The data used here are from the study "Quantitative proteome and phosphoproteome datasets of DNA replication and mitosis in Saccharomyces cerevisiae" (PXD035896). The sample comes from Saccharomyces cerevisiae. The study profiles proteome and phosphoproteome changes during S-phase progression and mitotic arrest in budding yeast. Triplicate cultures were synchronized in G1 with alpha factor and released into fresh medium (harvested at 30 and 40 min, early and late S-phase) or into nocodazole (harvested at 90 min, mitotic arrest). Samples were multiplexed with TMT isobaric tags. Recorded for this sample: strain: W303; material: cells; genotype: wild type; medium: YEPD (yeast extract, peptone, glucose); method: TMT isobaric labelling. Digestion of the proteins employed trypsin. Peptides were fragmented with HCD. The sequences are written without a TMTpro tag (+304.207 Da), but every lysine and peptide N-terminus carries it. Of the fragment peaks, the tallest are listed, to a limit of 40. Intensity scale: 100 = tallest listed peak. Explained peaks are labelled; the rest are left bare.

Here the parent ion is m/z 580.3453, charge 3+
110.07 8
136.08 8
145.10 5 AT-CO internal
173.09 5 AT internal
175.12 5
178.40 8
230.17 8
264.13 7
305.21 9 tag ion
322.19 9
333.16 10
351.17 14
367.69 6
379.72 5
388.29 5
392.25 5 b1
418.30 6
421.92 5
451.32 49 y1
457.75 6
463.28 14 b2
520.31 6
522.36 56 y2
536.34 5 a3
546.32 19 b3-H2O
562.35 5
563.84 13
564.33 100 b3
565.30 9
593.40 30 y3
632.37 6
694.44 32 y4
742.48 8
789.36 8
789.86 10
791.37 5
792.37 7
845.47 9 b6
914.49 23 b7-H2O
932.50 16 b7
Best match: SATPPSSITAAK, probability 99%
Mods: only the fixed ones | Formula: C64[13C]14H133N15[15N]4O24 | Calculated monoisotopic mass: 1738.0122 Da | Explained intensity: 67% | Bonds covered: 9 of 11 | Source protein: Coronin-like protein (CRN1, Q06440) | Location: 573-584 | Order not shown by the fragments: P4-S6